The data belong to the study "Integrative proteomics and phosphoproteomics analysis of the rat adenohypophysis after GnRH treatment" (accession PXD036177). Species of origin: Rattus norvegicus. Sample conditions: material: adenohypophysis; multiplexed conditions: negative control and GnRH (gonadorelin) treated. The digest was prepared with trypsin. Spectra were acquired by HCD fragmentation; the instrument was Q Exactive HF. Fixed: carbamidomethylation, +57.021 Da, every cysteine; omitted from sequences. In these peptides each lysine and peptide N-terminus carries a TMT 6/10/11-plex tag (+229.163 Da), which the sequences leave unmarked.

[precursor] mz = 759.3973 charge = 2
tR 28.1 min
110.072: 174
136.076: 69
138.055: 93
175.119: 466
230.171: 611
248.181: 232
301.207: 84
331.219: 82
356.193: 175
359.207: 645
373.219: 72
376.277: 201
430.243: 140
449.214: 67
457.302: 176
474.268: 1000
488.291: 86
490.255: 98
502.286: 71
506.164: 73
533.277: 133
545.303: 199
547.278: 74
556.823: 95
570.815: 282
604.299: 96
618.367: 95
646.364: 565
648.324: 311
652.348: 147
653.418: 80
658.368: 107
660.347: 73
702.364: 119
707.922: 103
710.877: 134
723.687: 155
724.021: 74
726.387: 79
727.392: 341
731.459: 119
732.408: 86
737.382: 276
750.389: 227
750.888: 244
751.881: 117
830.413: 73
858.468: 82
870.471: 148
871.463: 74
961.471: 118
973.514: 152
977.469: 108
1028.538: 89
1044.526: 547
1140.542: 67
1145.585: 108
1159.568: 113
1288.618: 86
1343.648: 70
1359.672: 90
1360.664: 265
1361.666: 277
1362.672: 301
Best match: EMGTPLADTPTR
How sure: 0.99
Formula: C61[13C]4H109N16[15N]O22S; Calculated monoisotopic mass: 1516.7758 Da; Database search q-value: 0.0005; From protein: Dihydropyrimidinase-related protein 5 (Dpysl5, Q9JHU0); Residues: 506-517; Stretches of unproven order: P5-L6, A7-D8, P10-T11
Peaks accounted for:
m/z 175.119: y(1)
m/z 230.171: whole tag
m/z 331.219: a(1)
m/z 356.193: y(3)-17
m/z 359.207: b(1)
m/z 373.219: y(3)
m/z 474.268: y(4)
m/z 490.255: b(2)
m/z 547.278: b(3)
m/z 648.324: b(4)
m/z 750.389: precursor-18^2
m/z 750.888: precursor-17^2
m/z 858.468: b(6)
m/z 870.471: y(8)
m/z 1028.538: y(10)
m/z 1044.526: b(8)
m/z 1145.585: b(9)
m/z 1159.568: y(11)
m/z 1343.648: b(11)